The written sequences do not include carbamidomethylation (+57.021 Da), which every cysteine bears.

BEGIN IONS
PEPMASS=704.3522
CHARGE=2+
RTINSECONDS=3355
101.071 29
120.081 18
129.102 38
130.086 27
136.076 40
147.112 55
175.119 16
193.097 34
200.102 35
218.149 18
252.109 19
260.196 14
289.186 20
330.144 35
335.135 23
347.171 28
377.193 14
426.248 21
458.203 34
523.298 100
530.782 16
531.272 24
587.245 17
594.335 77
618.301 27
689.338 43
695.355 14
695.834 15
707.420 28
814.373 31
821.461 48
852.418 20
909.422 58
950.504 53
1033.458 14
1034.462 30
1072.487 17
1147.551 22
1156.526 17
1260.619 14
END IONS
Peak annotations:
ion	m/z
y1 +K	147.112
y2 +A	218.149
y3 +A	289.186
y4 +H	426.248
y5 +P	523.298
y6 +A	594.335
y7 +I	707.420
y8 +N	821.461
y9 +E	950.504
b3 +(-17.03)-QFA	330.144
b4 +Q	458.203
b5 +E	587.245
b7 +NI	814.373
y1-H2O	129.102
y1-NH3	130.086
y10-H2O 2+	530.782
y10-NH3 2+	531.272
p-H2O 2+	695.355
p-NH3 2+	695.834
int AQ	200.102
int FAQ	347.171
int APHA	377.193
imm(Q)	101.071
imm(F)	120.081
Sequence: (-17.03)-QFAQENIAPHAAK
Estimated probability: 99%
Alternatives: none in contention
Formula: C63H94N18O19
Calculated monoisotopic mass: 1406.6943 Da
Precursor mass error: -3.1 ppm
Bonds covered: 10 of 12
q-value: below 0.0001
Protein: Uncharacterized protein (AXG93_1865s1070, A0A176WG96)
Residues: 55-67
Neutral mass: 1406.690 Da
Order taken from the database: Q1-A3
Likely also present: GYNYGYASGMAPR [z=2] - y1 175.119, b3 335.135, y6 618.301, y7 689.338, y9 909.422, y10 1072.487

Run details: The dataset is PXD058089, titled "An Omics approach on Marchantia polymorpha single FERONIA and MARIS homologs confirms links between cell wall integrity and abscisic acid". Sample from Marchantia polymorpha. Conditions of this sample: run type: fraction series; material: thallus with rhizoids; pooled conditions: Tak-1, Tak-2, Mpfer-1, Mpmri-1; extract: strong cation exchange fractionation; fraction: SCX fraction 8. The digestion used trypsin. Precursors were fragmented using HCD; instrument: Q Exactive Plus.